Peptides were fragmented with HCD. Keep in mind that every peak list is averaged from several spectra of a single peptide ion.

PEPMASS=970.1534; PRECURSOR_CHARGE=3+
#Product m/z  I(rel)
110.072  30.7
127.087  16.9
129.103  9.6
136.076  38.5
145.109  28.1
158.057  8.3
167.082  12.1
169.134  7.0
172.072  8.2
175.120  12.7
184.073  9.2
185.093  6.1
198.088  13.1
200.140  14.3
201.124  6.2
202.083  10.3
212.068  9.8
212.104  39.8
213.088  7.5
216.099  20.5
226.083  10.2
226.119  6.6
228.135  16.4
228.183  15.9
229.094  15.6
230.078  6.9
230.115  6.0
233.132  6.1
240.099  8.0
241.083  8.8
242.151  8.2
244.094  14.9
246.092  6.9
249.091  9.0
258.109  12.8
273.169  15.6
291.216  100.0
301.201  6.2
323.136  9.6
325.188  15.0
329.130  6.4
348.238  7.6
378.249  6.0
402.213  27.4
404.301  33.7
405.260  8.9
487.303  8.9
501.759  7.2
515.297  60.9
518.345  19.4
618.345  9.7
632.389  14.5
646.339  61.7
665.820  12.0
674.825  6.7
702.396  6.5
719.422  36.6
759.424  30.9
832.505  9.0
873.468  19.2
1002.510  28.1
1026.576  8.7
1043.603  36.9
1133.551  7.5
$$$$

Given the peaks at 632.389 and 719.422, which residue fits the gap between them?
Observed difference: 87.033. Matching residue: serine (S). Residue mass: 87.032.

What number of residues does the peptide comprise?
22 residues in total.

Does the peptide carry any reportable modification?
Yes - an iTRAQ 4-plex tag on the N-terminus, oxidation on M11 and an iTRAQ 4-plex tag on K22.

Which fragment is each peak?
y1 +K[+144.1021]: 291.22
y2 +L: 404.30
y3 +N: 518.35
y4 +N: 632.39
y5 +S: 719.42
y6 +I: 832.51
y8 +PN: 1043.60
b1 +[+144.1021]-Q: 273.17
b2 +E: 402.21
b3 +L: 515.30
b4 +M: 646.34
b5 +L: 759.42
b6 +N: 873.47
b7 +E: 1002.51
b8 +M: 1133.55
y5-NH3: 702.40
y8-NH3: 1026.58
a3: 487.30
a4: 618.35
SN-H2O internal: 184.07
NT-H2O internal: 198.09
LN-CO internal: 200.14
IS internal: 201.12
SN internal: 202.08
PN internal: 212.10
NT internal: 216.10
NE-H2O internal: 226.08
LN internal: 228.14
NN internal: 229.09
QE-CO internal: 230.12
QE-H2O internal: 240.10
LQ internal: 242.15
NE internal: 244.09
MN internal: 246.09
TM[+15.9949] internal: 249.09
QE internal: 258.11
PNI internal: 325.19
tag ion: 145.11

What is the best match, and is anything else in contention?
[+144.1021]-QELMLNEMNTM[+15.9949]LQEPNISNNLK[+144.1021]
Est. probability: 98%

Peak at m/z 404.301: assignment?
It is y2 at m/z 404.301: the last 2 residues (LK), charge 1+.

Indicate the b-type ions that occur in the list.
b1, b2, b3, b4, b5, b6, b7 and b8.

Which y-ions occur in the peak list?
y1, y2, y3, y4, y5, y6 and y8.

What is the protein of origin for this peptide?
Aminopeptidase N (M1AAP, O96935), residues 1054 to 1075.